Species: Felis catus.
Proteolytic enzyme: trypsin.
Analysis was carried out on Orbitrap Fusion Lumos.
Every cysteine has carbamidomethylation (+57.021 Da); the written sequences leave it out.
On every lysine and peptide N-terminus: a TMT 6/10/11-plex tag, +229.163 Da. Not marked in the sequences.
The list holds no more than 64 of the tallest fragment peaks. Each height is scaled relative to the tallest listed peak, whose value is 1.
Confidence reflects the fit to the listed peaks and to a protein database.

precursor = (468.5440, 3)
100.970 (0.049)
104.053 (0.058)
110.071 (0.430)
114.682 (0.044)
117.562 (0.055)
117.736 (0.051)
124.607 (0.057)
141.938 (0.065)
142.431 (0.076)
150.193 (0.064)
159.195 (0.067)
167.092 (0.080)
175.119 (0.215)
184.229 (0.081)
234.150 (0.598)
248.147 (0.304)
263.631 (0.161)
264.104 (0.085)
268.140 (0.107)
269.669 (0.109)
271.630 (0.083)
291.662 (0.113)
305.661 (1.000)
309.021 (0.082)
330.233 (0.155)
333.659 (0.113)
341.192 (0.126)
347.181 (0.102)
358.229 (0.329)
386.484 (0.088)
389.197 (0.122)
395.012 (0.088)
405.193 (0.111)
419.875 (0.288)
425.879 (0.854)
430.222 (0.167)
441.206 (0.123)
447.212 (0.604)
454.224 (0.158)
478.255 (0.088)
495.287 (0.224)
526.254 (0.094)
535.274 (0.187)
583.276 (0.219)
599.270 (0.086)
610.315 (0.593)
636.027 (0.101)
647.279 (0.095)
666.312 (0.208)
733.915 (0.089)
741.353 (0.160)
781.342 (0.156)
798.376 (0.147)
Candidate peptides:
#1 QHDMGHM[Oxidation]M[Oxidation]R: likely
#2 QHDM[Oxidation]GHM[Oxidation]MR: unlikely
#3 QHDM[Oxidation]GHMM[Oxidation]R: unlikely
The site of the modification is ambiguous.
Assigned peaks, assuming the first: b3 2+ 305.66; parent-CH4SO 3+ 447.21; b3 610.32; immonium H 110.07; b1 358.23; b2 2+ 248.15; b2 495.29; y1 175.12; b4 741.35; a1 330.23; b5 798.38; y3-CH4SO 405.19; y5-CH4SO 599.27; immonium M 104.05